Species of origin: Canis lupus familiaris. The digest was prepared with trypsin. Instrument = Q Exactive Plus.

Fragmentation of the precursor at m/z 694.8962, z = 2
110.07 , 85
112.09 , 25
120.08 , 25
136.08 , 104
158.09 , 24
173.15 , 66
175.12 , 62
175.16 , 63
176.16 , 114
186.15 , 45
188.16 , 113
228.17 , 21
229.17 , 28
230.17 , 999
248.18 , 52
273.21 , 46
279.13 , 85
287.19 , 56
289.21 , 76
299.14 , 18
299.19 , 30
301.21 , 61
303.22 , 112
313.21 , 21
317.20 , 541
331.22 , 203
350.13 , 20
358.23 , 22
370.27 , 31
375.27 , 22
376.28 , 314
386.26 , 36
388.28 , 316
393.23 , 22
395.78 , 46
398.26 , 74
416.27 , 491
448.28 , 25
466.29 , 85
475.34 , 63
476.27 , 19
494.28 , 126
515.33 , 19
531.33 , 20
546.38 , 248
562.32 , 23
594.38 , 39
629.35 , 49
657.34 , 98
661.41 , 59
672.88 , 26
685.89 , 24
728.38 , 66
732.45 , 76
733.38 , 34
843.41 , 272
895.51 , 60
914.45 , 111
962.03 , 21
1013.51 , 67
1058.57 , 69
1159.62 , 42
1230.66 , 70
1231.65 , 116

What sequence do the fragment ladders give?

In neutral form, the 2+ precursor at m/z 694.8962 has a mass of 1387.778 Da.

In the y series, reading runs from the C-terminus and begins at water plus a proton (19.018):
y1 376.28: +357.26 = K(+229.16)
y2 475.34: +99.06 = V
y3 546.38: +71.04 = A
y4 661.41: +115.03 = D
y5 732.45: +71.04 = A
y6 895.51: +163.06 = Y
y7 1058.57: +163.06 = Y
End of the y ladder to MH+: 330.22 = T with the terminal +229.16

The b ladder begins at 1.007 (a proton) and is read from the N-terminus:
b1 331.22: +330.21 = T with the terminal +229.16
b2 494.28: +163.06 = Y
b3 657.34: +163.06 = Y
b4 728.38: +71.04 = A
b5 843.41: +115.03 = D
b6 914.45: +71.04 = A
b7 1013.51: +99.06 = V
Between the last b ion and the whole peptide (MH+ - H2O): 357.26 = K(+229.16)

The spectrum matches (+229.16)-TYYADAVK(+229.16), whose calculated mass is 1387.775 Da.

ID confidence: 0.99
Matched peaks:
mz,ion
376.28,y1
475.34,y2
546.38,y3
661.41,y4
732.45,y5
895.51,y6
1058.57,y7
331.22,b1
494.28,b2
657.34,b3
728.38,b4
843.41,b5
914.45,b6
1013.51,b7
476.27,b2-H2O
303.22,a1
466.29,a2
629.35,a3
685.89,p-H2O++
350.13,internal-YAD
136.08,immonium Y
230.17,cleaved tag